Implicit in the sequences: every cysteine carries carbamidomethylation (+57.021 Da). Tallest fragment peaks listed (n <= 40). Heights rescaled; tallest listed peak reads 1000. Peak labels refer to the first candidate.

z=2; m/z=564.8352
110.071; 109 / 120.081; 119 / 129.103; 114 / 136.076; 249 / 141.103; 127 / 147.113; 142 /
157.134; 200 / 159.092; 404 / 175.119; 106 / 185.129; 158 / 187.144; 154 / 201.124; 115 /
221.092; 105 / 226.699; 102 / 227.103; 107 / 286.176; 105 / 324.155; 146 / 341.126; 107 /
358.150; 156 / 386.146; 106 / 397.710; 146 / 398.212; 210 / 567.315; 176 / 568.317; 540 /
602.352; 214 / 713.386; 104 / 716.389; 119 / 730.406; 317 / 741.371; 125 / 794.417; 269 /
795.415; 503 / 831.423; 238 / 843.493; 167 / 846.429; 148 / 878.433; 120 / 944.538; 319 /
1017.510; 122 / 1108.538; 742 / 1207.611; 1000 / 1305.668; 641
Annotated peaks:
mz,ion
147.113,y1
730.406,y6
843.493,y7
944.538,y8
185.129,b2
286.176,b3
129.103,y1-H2O
713.386,y6-NH3
157.134,a2
Putative peptide: LATLPTKEQK
Posterior probability: 90%
Competing matches: none
Error: +0.7 ppm | Explained intensity: 18% | Cleavages seen: 4 of 9 | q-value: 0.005 | Organism: Homo sapiens | Order not shown by the fragments: L1-A2, P5-Q9

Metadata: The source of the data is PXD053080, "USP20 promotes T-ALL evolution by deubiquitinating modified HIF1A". The sample was obtained from Homo sapiens. The study asks which substrates the deubiquitinase USP20 binds in T-cell acute lymphoblastic leukemia, with HIF1A as the candidate. Sample conditions: material: cell lysate immunoprecipitate; genotype: USP20-Flag overexpression; treatment: control IgG pull-down. The digesting enzyme was trypsin. The data come from Orbitrap Exploris 480. Charge deconvolution was applied to those fragments whose charge was readable.